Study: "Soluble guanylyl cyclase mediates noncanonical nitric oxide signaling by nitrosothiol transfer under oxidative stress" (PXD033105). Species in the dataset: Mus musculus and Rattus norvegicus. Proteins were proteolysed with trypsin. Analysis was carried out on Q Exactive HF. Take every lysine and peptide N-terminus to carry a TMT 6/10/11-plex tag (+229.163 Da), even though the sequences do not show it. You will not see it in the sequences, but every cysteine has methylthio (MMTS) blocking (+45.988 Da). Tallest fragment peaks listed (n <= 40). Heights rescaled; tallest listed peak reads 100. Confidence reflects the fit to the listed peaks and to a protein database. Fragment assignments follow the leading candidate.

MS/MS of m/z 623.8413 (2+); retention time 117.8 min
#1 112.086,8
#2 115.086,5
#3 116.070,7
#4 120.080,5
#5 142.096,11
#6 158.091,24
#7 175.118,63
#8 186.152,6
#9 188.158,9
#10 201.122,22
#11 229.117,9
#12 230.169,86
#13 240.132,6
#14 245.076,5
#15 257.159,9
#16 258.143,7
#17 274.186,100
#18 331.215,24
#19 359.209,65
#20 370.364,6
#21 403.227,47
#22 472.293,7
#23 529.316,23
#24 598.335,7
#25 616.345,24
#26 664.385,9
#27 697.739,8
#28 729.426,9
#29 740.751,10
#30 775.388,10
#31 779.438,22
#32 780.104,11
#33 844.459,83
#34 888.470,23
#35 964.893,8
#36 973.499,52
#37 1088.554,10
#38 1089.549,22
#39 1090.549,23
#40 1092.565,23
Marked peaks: 175.118 is y1, 274.186 is y2, 403.227 is y3, 775.388 is y7, 888.470 is y8, 359.209 is b1, 472.293 is b2, 529.316 is b3, 616.345 is b4, 729.426 is b5, 844.459 is b6, 973.499 is b7, 158.091 is y1-NH3, 257.159 is y2-NH3, 598.335 is b4-H2O, 331.215 is a1, 201.122 is int SL, 229.117 is int LD, 240.132 is int LGS-H2O, 245.076 is int DE, 258.143 is int LGS, 112.086 is imm R-NH3, 230.169 is tag ion
Suggested sequence: ELGSLDEVR
Est. probability: 0.99
Mods: only the fixed ones | Chemical formula: C50[13C]4H92N13[15N]O19 | Monoisotopic mass: 1245.6768 Da | Precursor mass error: -7.0 ppm | Bond coverage: 8 of 8 | Protein: Biliverdin reductase A (Blvra, P46844) | Measured neutral mass: 1245.668 Da | Order not shown by the fragments: none